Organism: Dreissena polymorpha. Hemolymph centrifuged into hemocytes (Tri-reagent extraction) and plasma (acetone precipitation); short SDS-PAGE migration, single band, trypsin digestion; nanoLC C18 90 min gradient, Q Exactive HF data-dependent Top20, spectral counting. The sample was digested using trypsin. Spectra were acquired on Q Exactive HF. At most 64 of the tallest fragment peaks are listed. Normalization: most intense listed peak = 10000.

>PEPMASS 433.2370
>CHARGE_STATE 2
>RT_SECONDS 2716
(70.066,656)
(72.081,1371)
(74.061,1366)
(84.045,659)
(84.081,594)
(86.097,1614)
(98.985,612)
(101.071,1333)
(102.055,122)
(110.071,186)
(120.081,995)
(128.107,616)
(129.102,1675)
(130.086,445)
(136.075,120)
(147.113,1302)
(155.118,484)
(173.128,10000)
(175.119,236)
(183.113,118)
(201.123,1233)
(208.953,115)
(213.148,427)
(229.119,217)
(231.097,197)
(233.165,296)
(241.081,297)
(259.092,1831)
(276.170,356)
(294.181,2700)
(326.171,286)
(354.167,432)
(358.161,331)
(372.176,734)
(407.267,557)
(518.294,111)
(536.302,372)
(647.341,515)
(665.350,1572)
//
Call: TVEEIFK [0.99]
Intensity explained: 86%
Bonds covered: 5 of 6
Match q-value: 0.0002
Interpreted peaks: 72.081 -> imm(V), 74.061 -> a1, 84.045 -> imm(E-H2O), 84.081 -> imm(K-NH3), 86.097 -> imm(L/I), 102.055 -> imm(E), 120.081 -> imm(F), 129.102 -> y1-H2O, 130.086 -> y1-NH3, 147.113 -> y1, 173.128 -> a2, 183.113 -> b2-H2O, 201.123 -> b2, 229.119 -> internal-VE, 231.097 -> internal-EE-CO, 241.081 -> internal-EE-H2O, 259.092 -> internal-EE, 276.170 -> y2-H2O, 294.181 -> y2, 354.167 -> internal-EEI-H2O, 358.161 -> internal-VEE, 372.176 -> internal-EEI, 407.267 -> y3, 518.294 -> y4-H2O, 536.302 -> y4, 647.341 -> y5-H2O, 665.350 -> y5